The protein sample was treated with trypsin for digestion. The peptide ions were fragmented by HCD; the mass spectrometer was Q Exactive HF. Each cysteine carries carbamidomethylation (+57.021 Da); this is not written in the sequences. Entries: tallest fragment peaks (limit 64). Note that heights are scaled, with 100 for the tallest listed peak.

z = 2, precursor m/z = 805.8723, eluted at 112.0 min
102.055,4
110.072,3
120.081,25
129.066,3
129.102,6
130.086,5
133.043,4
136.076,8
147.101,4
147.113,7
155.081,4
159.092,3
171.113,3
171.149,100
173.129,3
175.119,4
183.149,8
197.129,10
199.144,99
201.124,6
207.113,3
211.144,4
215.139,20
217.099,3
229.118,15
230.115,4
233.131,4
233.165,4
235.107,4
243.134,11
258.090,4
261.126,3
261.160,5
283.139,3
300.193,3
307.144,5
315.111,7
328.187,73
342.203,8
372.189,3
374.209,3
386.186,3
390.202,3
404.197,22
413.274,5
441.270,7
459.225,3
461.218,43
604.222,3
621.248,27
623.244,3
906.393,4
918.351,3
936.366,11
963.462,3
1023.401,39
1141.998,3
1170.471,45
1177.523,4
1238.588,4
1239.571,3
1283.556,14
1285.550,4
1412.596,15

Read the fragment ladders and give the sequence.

The neutral mass calculated from the precursor m/z 805.8723 and charge 2+ is 1609.730 Da.

y series, C-terminal end first, starting from the mass of water plus a proton (19.018):
y1 147.113: +128.095 = K
y2 307.144: +160.031 = C(+57.02)
y3 404.197: +97.053 = P
y4 461.218: +57.021 = G
y5 621.248: +160.030 = C(+57.02)
y7 936.366: +315.118 = a gap consistent with E + W
y8 1023.401: +87.035 = S
y9 1170.471: +147.070 = F
y10 1283.556: +113.085 = L/I
y11 1412.596: +129.040 = E
What is left from the last y ion to MH+: 198.14 = possibly V + V

b series, reading in from the N-terminus, initial value a proton (1.007):
b2 199.144: +198.137 = possibly V + V
b3 328.187: +129.043 = E
b4 441.270: +113.083 = L/I

These singly charged ions give only part of the sequence: [198.137]ELFS[315.118]CGPCK. L is written for L/I.

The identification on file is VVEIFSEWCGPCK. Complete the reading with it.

VV weighs 198.137, for the gap of 198.137.
EW weighs 315.122, for the gap of 315.118.
The peptide's calculated mass is 1609.727 Da.

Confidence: high, 99%
Explained peaks: immonium E 102.055, immonium F 120.081, y(1)-H2O 129.102, y(1)-NH3 130.086, immonium C(cam) 133.043, y(1) 147.113, internal-GP 155.081, immonium W 159.092, a(2) 171.149, b(2) 199.144, internal-VE-CO 201.124, internal-FS-CO 207.113, internal-EI-CO 215.139, internal-FS-H2O 217.099, internal-VE 229.118, internal-IF-CO 233.165, internal-FS 235.107, internal-EI 243.134, internal-PC 258.090, internal-IF 261.160, a(3) 300.193, y(2) 307.144, internal-CGP 315.111, b(3) 328.187, internal-VEI 342.203, internal-EIF-H2O 372.189, y(3)-H2O 386.186, internal-EIF 390.202, y(3) 404.197, a(4) 413.274, b(4) 441.270, y(4) 461.218, y(5)-NH3 604.222, y(5) 621.248, y(7)-H2O 918.351, y(7) 936.366, y(8) 1023.401, y(9) 1170.471, y(10) 1283.556, y(11) 1412.596